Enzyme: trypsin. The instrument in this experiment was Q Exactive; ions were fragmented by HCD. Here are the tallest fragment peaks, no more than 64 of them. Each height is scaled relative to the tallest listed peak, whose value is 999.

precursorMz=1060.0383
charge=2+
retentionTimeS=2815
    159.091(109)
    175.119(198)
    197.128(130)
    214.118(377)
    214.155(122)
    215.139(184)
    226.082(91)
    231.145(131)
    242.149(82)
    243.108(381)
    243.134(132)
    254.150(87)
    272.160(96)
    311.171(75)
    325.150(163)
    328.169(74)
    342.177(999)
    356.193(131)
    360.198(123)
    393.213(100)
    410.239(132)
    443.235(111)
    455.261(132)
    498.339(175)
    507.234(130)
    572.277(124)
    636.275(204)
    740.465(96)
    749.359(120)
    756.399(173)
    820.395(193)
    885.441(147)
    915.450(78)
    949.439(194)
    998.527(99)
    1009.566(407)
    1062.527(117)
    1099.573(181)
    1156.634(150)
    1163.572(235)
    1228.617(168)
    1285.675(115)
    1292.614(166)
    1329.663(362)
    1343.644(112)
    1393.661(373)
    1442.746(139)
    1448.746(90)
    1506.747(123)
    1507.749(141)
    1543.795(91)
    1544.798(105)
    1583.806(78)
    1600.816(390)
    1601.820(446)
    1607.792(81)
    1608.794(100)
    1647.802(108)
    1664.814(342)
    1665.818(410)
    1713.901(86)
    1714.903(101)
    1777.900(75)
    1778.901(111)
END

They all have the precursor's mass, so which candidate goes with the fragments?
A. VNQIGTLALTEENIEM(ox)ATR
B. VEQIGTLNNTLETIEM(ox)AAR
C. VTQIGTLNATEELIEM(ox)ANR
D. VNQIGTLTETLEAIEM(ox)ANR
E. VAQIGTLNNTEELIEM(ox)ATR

The answer is VNQIGTLTETLEAIEM(ox)ANR, option D. A count of matched b and y ions gives 9 for A, 1 for B, 6 for C, 18 for D and 1 for E.

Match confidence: very strong
Annotated peaks:
y1: 175.119
b2: 214.118
int. IGT-H2O: 254.150
int. IGT: 272.160
b3-NH3: 325.150
b3: 342.177
int. NQI: 356.193
y3: 360.198
y4-CH4SO: 443.235
b4: 455.261
y4: 507.234
y5-CH4SO: 572.277
y5: 636.275
y6: 749.359
y7-CH4SO: 756.399
y7: 820.395
y8-CH4SO: 885.441
y8: 949.439
y9-CH4SO: 998.527
y9: 1062.527
y10-CH4SO: 1099.573
y10: 1163.572
y11-CH4SO: 1228.617
y11: 1292.614
y12-CH4SO: 1329.663
y12: 1393.661
y13-CH4SO: 1442.746
y13: 1506.747
y13 M+1: 1507.749
y14-CH4SO: 1543.795
y14-CH4SO M+1: 1544.798
y15-CH4SO: 1600.816
y15-CH4SO M+1: 1601.820
y14: 1607.792
y14 M+1: 1608.794
y15-NH3: 1647.802
y15: 1664.814
y15 M+1: 1665.818
y16-CH4SO: 1713.901
y16-CH4SO M+1: 1714.903
y16: 1777.900
y16 M+1: 1778.901